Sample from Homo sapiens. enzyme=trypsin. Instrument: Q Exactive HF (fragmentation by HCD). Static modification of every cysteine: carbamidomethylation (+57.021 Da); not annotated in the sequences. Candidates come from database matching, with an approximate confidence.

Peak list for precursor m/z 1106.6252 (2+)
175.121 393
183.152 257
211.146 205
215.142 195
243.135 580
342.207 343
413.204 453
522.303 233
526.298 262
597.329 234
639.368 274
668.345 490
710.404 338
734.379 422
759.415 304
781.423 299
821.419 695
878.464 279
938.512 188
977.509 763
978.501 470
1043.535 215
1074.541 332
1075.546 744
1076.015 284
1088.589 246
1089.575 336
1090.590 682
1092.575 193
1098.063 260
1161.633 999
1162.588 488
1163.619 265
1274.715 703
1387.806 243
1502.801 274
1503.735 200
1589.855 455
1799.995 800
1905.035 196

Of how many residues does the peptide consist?
20 residues long.

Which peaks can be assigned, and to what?
y1+ 175.121, y4+ 522.303, y6+ 734.379, y7+ 821.419, y8+ 977.509, y9+ 1090.590, y10+ 1161.633, y11+ 1274.715, y12+ 1387.806, y13+ 1502.801, y14+ 1589.855, y16+ 1799.995, b2+ 243.135, b3+ 342.207, b7+ 710.404, b9+ 938.512, a2+ 215.142, internal-PI 211.146, internal-PISD 413.204

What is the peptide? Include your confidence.
LEVAPISDIIAIK[+27.9949]SPDTFVR [good, 90%]

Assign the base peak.
The ion at m/z 1161.633 is y10+, corresponding to the last 10 residues (AIKSPDTFVR), charge 1+.

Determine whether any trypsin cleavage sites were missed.
No, none.

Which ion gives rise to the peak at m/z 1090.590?
The m/z 1090.590 peak is y9+, meaning the last 9 residues (IKSPDTFVR), charge 1+.